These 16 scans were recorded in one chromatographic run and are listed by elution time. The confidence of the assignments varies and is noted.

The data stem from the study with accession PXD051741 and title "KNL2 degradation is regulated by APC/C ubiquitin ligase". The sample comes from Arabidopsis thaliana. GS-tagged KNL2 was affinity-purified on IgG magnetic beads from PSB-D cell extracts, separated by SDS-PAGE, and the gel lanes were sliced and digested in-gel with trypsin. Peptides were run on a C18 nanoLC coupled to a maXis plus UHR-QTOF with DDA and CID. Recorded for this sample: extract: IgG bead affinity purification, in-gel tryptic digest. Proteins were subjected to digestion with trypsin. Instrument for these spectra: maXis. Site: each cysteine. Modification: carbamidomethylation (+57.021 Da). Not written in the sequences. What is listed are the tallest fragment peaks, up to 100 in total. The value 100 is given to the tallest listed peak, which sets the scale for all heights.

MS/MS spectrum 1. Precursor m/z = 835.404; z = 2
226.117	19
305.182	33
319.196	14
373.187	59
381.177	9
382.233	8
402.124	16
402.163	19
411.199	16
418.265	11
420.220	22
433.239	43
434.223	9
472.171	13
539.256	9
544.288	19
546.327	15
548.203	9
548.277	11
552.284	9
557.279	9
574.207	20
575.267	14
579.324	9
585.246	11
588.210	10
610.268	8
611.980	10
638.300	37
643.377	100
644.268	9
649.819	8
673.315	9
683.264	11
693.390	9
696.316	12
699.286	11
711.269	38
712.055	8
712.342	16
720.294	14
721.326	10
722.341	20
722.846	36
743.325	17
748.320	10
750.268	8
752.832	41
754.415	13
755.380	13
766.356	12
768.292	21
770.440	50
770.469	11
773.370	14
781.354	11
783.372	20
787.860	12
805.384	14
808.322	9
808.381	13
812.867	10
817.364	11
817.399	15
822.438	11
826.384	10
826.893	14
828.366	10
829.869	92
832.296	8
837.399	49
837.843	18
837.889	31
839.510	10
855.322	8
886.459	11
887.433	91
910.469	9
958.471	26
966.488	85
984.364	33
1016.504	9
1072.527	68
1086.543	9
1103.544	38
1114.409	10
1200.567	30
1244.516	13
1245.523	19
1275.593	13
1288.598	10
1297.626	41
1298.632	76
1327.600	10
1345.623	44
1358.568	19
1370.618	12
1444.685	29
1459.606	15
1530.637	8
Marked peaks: 887.43 y8; 373.19 b3; 1297.63 y12; 722.85 y13(2+); 1200.57 y11; 1444.69 y13; 958.47 y9; 420.22 y4; 783.37 b7; 226.12 b2; 411.20 internal PNQA; 712.34 b6; 826.89 prec-NH3(2+); 755.38 a7; 766.36 b7-NH3; 548.28 y5; 1086.54 y10
Possible peptides:
  PQFPNQAPNQQSTGR (99%)
Intensity explained: 22%

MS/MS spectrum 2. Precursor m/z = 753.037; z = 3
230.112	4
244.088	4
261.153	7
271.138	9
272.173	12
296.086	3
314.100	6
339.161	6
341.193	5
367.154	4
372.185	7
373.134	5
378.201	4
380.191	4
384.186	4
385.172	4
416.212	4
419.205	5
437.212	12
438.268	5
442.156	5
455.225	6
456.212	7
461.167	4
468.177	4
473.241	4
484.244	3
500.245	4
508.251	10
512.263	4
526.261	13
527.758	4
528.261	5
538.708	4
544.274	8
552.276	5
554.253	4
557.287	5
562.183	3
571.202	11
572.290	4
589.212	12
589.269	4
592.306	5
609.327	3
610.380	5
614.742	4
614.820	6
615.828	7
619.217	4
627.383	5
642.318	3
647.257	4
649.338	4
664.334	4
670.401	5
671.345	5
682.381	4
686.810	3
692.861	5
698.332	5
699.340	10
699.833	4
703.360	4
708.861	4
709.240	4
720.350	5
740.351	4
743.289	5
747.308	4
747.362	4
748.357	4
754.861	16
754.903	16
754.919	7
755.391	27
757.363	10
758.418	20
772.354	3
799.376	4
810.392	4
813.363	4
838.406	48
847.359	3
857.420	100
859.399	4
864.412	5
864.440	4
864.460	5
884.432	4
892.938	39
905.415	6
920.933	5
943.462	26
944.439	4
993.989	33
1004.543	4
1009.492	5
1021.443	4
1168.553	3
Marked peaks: 857.42 y16(2+); 892.94 y17(2+); 993.99 y19(2+); 943.46 y18(2+); 526.26 b6-H2O; 272.17 y2; 271.14 b3; 544.27 b6; 372.19 b4; 456.21 b5-NH3; 455.23 b5-H2O; 614.82 y11(2+); 670.40 y5; 708.86 y13(2+); 884.43 y17-NH3(2+); 473.24 b5; 747.36 prec-NH3(3+); 385.17 internal PAES; 384.19 y3-NH3
Possible peptides:
  AAQTTAPAESTASVDADRLEPR (90%)
Intensity explained: 37%
Peptide ends: one end was not made by the enzyme

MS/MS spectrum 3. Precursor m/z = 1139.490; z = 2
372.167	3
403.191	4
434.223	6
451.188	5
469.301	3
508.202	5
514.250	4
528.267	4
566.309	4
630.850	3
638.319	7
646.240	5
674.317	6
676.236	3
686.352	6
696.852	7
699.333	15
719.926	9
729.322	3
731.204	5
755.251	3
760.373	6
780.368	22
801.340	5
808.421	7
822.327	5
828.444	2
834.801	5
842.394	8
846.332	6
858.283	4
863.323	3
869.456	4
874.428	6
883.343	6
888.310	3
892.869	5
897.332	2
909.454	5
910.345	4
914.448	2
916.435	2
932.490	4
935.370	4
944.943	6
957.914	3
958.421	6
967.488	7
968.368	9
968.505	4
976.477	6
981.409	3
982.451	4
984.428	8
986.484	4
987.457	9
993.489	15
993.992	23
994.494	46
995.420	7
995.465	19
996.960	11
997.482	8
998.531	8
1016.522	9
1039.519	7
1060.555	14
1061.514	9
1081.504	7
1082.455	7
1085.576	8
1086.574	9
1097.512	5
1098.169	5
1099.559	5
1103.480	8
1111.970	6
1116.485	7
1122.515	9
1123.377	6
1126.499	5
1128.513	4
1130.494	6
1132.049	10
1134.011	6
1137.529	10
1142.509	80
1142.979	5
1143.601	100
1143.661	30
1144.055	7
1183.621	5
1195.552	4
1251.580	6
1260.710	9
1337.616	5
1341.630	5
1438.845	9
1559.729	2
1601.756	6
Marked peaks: 1081.50 y11; 638.32 y6; 808.42 y8; 434.22 y4; 958.42 y22(2+)+i; 1130.49 prec-H2O(2+); 508.20 b5; 909.45 y9; 1195.55 y13; 957.91 y22(2+)
Possible peptides:
  FSEGSESSASGGGGN(+0.98)GTGLGFTEGK (60%)

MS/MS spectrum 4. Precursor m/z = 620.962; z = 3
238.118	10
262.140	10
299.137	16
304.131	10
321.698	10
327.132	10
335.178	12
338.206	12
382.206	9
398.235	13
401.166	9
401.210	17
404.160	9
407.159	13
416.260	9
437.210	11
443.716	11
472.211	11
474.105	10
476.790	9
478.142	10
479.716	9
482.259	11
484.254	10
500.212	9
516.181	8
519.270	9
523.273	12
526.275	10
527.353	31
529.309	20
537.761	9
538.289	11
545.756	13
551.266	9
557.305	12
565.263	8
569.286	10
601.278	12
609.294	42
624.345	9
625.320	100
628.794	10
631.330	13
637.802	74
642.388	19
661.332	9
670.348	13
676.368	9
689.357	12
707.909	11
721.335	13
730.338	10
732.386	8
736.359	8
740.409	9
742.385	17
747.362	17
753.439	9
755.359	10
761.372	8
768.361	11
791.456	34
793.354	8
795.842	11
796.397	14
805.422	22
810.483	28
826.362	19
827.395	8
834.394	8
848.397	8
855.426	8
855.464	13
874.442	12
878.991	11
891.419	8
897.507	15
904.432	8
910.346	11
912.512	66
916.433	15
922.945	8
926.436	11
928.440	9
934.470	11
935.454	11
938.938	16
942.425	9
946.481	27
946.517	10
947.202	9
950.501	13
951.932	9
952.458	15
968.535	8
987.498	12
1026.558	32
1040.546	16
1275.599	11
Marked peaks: 637.80 y11(2+); 609.29 y10(2+); 805.42 y6; 529.31 y4; 401.21 b4; 987.50 y8-H2O; 934.47 y7; 628.79 y11-H2O(2+); 676.37 y5
Possible peptides:
  DTAIWGPDAEEFKPER (85%)
  EVATWGPDAEEFKPER (5%)
Different peptides fit this precursor.
Intensity explained: 15%

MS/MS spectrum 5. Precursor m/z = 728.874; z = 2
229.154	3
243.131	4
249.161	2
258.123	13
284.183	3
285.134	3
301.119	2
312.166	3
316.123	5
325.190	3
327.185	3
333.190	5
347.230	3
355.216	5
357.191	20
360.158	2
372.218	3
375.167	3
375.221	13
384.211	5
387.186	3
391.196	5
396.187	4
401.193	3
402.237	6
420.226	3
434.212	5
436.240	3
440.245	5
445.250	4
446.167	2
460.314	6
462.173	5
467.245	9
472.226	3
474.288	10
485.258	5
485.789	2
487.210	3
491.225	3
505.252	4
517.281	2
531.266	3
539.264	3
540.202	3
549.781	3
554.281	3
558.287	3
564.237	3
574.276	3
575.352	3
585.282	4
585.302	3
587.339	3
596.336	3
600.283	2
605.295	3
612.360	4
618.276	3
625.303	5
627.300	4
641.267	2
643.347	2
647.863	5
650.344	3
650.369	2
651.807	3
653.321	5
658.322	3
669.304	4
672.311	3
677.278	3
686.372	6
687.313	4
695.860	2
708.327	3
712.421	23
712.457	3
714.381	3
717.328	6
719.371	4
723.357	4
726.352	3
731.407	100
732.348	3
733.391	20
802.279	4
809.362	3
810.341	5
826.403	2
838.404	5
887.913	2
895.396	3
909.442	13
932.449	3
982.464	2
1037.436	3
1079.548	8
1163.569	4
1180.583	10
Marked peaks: 733.39 b7; 909.44 y8; 1180.58 y11; 1079.55 y10; 653.32 y5; 838.40 y7; 1163.57 y11-NH3; 531.27 y10-H2O(2+); 420.23 y3-NH3; 249.16 a2
Possible peptides:
  LYTGIANASEVYR (80%)

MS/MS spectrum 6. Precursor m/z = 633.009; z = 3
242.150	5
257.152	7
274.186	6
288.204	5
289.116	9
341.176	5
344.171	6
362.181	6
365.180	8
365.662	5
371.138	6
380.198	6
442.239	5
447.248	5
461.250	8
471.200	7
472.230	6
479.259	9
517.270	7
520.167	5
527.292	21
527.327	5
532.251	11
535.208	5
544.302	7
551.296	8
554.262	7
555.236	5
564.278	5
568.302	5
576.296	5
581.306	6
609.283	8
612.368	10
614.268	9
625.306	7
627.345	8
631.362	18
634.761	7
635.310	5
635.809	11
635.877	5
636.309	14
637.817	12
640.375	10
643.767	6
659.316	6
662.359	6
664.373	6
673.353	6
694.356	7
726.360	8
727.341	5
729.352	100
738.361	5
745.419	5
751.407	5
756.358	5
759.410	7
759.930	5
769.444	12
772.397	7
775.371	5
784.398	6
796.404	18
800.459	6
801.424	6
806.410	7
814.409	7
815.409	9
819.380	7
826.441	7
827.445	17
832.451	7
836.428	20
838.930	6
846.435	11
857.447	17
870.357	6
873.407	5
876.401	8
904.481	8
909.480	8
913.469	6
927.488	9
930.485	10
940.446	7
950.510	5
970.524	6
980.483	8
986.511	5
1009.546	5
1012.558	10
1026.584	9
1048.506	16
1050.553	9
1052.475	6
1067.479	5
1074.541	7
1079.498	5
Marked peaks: 729.35 y6; 796.40 b7-H2O; 857.45 y7; 479.26 b4; 927.49 b8; 461.25 b4-H2O; 909.48 b8-H2O; 627.35 prec-NH3(3+); 365.18 y6(2+); 759.41 y13(2+); 517.27 y4; 814.41 b7; 380.20 b3; 581.31 y15(3+); 274.19 y2; 970.52 y8; 362.18 b3-H2O; 555.24 internal PDNEV
Possible peptides:
  (+42.01)-LSHVYTAILKPDNEVR (75%)

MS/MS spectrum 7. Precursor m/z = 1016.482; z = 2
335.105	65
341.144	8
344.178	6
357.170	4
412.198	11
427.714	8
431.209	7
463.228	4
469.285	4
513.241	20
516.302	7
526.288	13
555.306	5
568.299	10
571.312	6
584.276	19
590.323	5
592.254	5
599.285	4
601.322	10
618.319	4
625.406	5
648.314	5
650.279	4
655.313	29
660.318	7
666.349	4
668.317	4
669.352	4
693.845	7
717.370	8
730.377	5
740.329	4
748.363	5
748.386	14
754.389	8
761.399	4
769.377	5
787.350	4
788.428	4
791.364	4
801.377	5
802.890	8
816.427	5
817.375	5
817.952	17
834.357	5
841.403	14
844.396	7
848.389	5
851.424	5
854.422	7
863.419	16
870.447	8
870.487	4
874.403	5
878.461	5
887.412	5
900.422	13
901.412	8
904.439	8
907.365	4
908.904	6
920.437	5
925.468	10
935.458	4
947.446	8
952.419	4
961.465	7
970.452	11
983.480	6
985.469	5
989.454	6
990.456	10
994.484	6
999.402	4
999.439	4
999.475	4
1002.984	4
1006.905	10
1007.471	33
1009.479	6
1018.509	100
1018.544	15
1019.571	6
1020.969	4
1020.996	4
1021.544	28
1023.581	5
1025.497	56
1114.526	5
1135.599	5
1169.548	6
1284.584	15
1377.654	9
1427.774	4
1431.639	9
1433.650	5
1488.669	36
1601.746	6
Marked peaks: 1025.50 y10; 1488.67 y15; 1007.47 b10; 655.31 y6; 513.24 y4; 584.28 y5; 863.42 b8; 1284.58 y13; 748.39 b7; 841.40 y8; 900.42 y18-H2O(2+); 526.29 b5-H2O; 412.20 y3; 601.32 b6; 1431.64 y14; 1377.65 b14; 754.39 y7; 431.21 b4; 344.18 b3; 989.45 b10-H2O; 1169.55 y12; 1601.75 y16; 730.38 b7-H2O; 801.38 y16(2+); 920.44 b9
Possible peptides:
  TLESLGFDGSPSSVAATQQH (99%)
Intensity explained: 38%
Peptide ends: one end was not made by the enzyme

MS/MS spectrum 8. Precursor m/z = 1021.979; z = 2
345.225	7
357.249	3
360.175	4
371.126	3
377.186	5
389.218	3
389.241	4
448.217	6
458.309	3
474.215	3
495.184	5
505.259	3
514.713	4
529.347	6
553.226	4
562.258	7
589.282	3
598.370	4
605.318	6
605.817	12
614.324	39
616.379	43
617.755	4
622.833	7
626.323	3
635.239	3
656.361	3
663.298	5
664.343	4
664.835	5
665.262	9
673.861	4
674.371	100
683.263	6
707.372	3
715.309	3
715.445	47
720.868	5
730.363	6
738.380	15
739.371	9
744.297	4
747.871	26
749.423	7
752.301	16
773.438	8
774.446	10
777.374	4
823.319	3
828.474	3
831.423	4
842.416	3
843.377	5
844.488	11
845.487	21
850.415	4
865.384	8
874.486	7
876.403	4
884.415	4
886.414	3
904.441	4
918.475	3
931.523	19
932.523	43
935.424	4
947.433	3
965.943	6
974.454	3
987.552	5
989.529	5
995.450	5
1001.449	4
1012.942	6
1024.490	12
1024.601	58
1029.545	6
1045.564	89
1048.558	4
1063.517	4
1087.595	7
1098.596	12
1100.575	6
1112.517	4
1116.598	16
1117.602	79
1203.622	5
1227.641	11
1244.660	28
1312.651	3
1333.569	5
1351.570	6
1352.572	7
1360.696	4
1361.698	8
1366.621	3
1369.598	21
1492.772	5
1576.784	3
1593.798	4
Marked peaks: 674.37 y6; 1369.60 b13; 665.26 b6-H2O; 773.44 y7; 1352.57 b13-NH3; 874.49 y8; 1087.60 y10; 683.26 b6; 1351.57 b13-H2O; 1360.70 y13; 389.24 y3; 1576.78 y15-H2O; 823.32 b8-H2O; 656.36 y6-H2O
Possible peptides:
  FEGDSFGTDVNTVPSTIEK (85%)
Intensity explained: 17%
Peptide ends: one end was not made by the enzyme

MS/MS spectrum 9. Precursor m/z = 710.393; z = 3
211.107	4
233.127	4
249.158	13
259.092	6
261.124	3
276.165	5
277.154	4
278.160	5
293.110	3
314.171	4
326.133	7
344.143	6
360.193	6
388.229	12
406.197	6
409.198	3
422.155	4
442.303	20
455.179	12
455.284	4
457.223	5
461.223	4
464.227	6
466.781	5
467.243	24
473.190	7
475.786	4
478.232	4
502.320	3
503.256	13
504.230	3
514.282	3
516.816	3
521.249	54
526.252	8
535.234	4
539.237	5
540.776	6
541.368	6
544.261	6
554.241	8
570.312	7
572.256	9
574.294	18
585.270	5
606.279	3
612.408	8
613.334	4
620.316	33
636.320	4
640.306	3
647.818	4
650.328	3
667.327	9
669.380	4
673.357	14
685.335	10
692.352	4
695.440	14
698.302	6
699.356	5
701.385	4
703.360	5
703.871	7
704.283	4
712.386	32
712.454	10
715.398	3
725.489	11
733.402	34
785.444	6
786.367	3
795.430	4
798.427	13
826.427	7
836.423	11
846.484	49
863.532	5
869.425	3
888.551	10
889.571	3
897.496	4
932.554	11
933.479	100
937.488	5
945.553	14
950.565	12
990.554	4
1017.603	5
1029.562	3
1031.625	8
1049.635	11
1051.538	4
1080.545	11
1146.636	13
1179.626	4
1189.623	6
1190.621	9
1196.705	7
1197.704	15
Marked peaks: 933.48 y9; 467.24 y9(2+); 574.29 y6; 695.44 b7; 673.36 y7; 503.26 y5; 388.23 y4; 950.57 b10; 1049.64 b11; 1080.55 y10; 932.55 b10-H2O; 836.42 y8; 1031.63 b11-H2O; 1196.71 b12; 540.78 y10(2+); 360.19 internal PYV; 863.53 b9; 466.78 b10-H2O(2+); 475.79 b10(2+)
Possible peptides:
  KPIVVSAPASVFPYVAN(+0.98)GGVR (99%)
Intensity explained: 31%

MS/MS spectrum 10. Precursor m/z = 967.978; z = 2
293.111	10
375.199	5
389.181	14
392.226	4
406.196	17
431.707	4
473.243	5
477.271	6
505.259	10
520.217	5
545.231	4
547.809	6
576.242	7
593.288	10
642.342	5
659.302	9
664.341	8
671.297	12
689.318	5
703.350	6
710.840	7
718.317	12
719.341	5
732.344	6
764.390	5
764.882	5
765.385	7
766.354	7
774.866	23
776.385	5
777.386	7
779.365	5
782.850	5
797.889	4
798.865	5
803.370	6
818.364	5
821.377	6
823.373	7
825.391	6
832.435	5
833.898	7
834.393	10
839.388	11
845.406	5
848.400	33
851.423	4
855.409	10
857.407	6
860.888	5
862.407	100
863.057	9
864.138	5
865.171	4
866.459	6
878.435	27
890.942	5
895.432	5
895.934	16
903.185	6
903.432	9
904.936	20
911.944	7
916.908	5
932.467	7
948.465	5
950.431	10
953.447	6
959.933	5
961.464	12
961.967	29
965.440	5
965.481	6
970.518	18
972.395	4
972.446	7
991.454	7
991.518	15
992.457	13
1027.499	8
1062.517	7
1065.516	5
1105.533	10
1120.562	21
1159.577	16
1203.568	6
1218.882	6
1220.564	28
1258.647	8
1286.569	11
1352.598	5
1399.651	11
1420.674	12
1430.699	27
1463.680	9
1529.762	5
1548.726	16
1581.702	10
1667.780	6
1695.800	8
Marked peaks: 1430.70 y14; 406.20 b3; 1159.58 y11; 505.26 b4; 293.11 b2; 659.30 b6-H2O; 1258.65 y12; 765.39 y15(2+); 703.35 y7; 477.27 a4; 1529.76 y15; 776.39 b7
Possible peptides:
  YEIVN(+0.98)GVVEVEGAAEEVK (60%)

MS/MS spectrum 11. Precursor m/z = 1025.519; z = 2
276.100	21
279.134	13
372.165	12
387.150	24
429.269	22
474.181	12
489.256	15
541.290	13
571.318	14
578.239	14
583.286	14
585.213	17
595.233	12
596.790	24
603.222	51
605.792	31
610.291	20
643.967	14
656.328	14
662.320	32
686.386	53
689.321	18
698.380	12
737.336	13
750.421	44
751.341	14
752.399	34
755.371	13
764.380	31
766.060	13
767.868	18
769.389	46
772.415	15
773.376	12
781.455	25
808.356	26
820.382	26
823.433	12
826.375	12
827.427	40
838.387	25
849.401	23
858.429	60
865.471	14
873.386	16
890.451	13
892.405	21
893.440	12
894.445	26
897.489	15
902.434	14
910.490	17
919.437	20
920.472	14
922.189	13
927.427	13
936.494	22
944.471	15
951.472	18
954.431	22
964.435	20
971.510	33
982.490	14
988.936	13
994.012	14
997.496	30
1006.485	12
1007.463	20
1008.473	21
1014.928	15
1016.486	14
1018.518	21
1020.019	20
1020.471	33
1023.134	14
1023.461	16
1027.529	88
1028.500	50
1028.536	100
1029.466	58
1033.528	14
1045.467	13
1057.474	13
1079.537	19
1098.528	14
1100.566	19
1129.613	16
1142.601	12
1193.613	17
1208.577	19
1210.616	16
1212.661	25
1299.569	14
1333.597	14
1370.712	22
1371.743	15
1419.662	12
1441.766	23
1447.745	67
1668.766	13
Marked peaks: 858.43 y8; 686.39 y6; 971.51 y9; 662.32 b7-H2O; 820.38 b9-H2O; 1212.66 y11; 838.39 b9; 1441.77 y14; 1370.71 y13; 1079.54 b11; 951.47 b10; 571.32 y5-H2O; 541.29 y10-H2O(2+)
Possible peptides:
  TASTTFASAIQIGDPVSIDR (60%)

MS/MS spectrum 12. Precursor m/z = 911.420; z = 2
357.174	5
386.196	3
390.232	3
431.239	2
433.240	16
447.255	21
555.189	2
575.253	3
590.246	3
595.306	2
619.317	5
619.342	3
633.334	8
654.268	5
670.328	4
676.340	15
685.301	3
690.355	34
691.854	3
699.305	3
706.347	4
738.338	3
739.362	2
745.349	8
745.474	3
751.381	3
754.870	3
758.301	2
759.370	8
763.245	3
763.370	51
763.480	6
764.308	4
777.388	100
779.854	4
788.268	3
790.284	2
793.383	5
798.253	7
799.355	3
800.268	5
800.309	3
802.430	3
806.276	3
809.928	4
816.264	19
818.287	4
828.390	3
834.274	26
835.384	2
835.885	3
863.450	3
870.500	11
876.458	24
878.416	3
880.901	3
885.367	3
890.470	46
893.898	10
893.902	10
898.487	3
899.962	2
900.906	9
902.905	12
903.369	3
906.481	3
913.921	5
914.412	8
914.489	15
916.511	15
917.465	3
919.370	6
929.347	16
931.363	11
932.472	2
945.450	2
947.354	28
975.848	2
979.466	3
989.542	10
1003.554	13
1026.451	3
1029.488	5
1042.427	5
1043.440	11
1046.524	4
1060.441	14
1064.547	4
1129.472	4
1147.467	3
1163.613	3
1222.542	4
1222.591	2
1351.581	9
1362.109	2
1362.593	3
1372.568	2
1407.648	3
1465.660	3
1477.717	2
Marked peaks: 1351.58 y12; 745.35 y7; 357.17 b3; 1222.54 y11
Possible peptides:
  LENIEDYAQSYFGSGK via the M+1 peak (40%)

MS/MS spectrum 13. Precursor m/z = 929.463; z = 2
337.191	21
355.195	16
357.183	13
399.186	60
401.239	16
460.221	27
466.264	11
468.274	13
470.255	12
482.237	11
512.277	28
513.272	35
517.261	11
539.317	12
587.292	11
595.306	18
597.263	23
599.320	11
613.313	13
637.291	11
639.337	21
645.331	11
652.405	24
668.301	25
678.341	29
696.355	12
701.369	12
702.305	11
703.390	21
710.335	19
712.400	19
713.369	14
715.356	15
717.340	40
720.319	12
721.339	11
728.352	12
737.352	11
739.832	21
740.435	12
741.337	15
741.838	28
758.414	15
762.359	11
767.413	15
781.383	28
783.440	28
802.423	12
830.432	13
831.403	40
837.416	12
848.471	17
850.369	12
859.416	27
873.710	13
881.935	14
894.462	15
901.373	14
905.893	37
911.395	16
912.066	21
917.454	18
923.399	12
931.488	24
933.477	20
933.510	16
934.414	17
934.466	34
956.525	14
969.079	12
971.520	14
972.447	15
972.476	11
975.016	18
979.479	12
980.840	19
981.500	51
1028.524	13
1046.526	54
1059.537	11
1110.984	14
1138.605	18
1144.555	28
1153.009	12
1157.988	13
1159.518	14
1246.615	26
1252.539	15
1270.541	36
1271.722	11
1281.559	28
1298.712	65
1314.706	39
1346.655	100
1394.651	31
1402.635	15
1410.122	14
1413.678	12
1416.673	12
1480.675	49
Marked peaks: 1346.66 y12; 399.19 b4; 981.50 y9; 1144.56 y10; 512.28 b5; 781.38 y7; 859.42 b8-H2O; 668.30 y6; 597.26 y5; 595.31 b6-H2O; 894.46 y8; 613.31 b6; 696.36 b7-H2O; 482.24 y4; 1059.54 b10-H2O
Possible peptides:
  (+42.01)-LADGITTYSIIADSYGR (85%)
Intensity explained: 22%

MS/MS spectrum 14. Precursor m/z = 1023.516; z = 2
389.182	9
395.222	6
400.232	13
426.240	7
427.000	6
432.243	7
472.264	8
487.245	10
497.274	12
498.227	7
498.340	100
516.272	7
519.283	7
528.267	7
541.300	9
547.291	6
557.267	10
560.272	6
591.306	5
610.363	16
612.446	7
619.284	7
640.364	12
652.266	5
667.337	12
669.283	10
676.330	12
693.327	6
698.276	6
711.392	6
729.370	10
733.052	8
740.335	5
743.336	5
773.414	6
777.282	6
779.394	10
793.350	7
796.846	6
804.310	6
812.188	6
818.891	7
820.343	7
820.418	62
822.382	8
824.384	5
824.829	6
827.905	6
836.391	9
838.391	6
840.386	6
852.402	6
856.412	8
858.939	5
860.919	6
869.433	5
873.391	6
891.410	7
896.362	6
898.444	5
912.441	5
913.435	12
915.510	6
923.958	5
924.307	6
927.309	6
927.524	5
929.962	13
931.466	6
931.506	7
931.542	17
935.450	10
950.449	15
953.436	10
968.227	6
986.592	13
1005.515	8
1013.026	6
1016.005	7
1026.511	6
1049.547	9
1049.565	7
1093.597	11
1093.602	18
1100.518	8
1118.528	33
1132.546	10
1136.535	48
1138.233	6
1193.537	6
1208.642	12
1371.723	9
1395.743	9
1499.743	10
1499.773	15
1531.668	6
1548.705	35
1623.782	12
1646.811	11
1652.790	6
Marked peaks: 498.34 y4; 1548.71 b13; 1093.60 y9; 676.33 b6; 1646.81 y13; 1499.74 y12; 953.44 b8; 822.38 b7-NH3; 931.47 y15(2+); 547.29 b5; 1531.67 b13-NH3
Possible peptides:
  LAQSFEYNYGDFIPILR (55%)

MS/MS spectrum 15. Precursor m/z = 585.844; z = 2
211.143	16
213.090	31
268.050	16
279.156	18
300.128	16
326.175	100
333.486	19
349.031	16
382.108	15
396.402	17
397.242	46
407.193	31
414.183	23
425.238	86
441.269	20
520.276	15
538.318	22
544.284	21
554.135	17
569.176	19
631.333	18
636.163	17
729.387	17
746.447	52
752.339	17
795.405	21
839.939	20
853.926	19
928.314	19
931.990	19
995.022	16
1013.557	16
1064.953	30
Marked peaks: 326.18 b3; 425.24 b4; 746.45 y6; 397.24 a4; 407.19 y3; 538.32 b5; 441.27 internal DVLL; 211.14 b2; 1013.56 y9-H2O; 520.28 y4
Possible peptides:
  (+26.02)-IADVLLLMEK (90%)
Intensity explained: 48%

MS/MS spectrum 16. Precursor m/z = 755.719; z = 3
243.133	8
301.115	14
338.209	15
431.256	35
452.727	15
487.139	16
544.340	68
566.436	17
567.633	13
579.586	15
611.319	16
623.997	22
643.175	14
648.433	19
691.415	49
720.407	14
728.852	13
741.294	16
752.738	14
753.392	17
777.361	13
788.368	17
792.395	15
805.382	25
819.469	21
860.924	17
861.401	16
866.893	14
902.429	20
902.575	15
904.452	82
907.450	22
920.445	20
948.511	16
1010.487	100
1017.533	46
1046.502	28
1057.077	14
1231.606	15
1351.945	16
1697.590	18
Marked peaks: none
Possible peptides: no peptide assigned